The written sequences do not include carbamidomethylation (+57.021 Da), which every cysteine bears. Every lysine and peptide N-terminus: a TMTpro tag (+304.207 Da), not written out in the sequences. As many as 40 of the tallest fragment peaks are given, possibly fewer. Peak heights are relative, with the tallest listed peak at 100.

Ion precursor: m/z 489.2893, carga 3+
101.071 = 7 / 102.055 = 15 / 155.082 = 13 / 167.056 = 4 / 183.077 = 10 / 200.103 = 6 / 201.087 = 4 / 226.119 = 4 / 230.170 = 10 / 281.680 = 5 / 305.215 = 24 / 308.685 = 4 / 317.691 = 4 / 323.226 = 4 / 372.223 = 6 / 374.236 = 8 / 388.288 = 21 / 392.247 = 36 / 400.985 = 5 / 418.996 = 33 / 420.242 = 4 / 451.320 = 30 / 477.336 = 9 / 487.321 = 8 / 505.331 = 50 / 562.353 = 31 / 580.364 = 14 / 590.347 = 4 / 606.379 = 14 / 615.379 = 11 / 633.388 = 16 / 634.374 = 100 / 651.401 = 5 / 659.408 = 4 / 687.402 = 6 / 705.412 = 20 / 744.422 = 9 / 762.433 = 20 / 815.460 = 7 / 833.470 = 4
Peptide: SLEAQAE(-h2o)K
Confidence in the match: fair, 80%
Also possible: none
Neutral mass: 1464.846 Da
Identified fragments: 101.071 imm Q; 102.055 imm E; 155.082 int. AE(-h2o)-CO; 183.077 int. AE(-h2o); 200.103 int. AQ; 201.087 int. EA; 281.680 y2^2; 305.215 intact tag; 308.685 y3-NH3^2; 372.223 y4-H2O^2; 392.247 b1; 451.320 y1; 477.336 a2; 487.321 b2-H2O; 505.331 b2; 562.353 y2; 606.379 a3; 615.379 y3-H2O; 633.388 y3; 634.374 b3; 687.402 b4-H2O; 705.412 b4; 744.422 y4-NH3; 815.460 b5-H2O; 833.470 b5

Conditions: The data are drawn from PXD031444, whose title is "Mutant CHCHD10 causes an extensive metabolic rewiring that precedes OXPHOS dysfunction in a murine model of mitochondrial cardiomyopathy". Sample from Mus musculus. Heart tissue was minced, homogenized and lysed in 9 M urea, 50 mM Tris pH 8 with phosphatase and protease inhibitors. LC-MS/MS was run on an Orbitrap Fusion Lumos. Recorded for this sample: material: heart. Digestion protease: trypsin. Instrument = Orbitrap Fusion Lumos; fragmentation = HCD.